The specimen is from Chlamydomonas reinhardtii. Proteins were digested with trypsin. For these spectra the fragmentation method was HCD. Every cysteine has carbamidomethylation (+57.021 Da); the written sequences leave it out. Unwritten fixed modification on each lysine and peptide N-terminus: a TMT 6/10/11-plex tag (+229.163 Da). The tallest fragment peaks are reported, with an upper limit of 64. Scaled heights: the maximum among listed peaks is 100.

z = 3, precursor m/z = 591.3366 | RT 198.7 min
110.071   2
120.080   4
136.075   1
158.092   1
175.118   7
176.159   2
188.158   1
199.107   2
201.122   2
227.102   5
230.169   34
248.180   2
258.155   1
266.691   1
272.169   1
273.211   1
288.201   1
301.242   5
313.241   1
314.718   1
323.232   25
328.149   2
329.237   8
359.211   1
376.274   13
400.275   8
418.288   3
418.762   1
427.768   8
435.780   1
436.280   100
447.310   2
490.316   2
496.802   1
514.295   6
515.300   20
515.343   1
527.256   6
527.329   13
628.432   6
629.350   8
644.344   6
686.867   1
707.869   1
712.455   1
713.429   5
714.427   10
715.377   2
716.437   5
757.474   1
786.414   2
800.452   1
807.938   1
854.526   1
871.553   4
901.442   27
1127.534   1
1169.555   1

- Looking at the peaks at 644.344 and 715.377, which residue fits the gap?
  The observed gap, 71.033, agrees with the residue mass of alanine (A), 71.037.

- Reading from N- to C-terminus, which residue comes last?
  K (lysine).

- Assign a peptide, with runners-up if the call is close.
  VAN(deam)EAADPELRK
Confidence: confident, 99%

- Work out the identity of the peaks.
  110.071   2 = none
120.080   4 = none
136.075   1 = none
158.092   1 = none
175.118   7 = none
176.159   2 = none
188.158   1 = none
199.107   2 = int. PE-CO
201.122   2 = none
227.102   5 = int. PE
230.169   34 = intact tag
248.180   2 = none
258.155   1 = none
266.691   1 = y2^2
272.169   1 = none
273.211   1 = none
288.201   1 = none
301.242   5 = a1
313.241   1 = none
314.718   1 = y3-NH3^2
323.232   25 = y3^2
328.149   2 = none
329.237   8 = b1
359.211   1 = none
376.274   13 = y1
400.275   8 = b2
418.288   3 = none
418.762   1 = none
427.768   8 = y5-NH3^2
435.780   1 = none
436.280   100 = y5^2
447.310   2 = none
490.316   2 = none
496.802   1 = none
514.295   6 = none
515.300   20 = b3
515.343   1 = y2-NH3
527.256   6 = none
527.329   13 = none
628.432   6 = y3-NH3
629.350   8 = y9^2
644.344   6 = b4
686.867   1 = y10^2
707.869   1 = none
712.455   1 = none
713.429   5 = none
714.427   10 = none
715.377   2 = b5
716.437   5 = none
757.474   1 = y4-NH3
786.414   2 = b6
800.452   1 = none
807.938   1 = none
854.526   1 = y5-NH3
871.553   4 = y5
901.442   27 = b7
1127.534   1 = b9
1169.555   1 = none

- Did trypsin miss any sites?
  1: after R11.

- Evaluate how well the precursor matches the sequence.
  Error in ppm: -0.1 (calculated m/z 591.3367).

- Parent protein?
  Elongation factor 3 (CHLRE_04g222700v5, A8ISZ1), residues 309 to 320.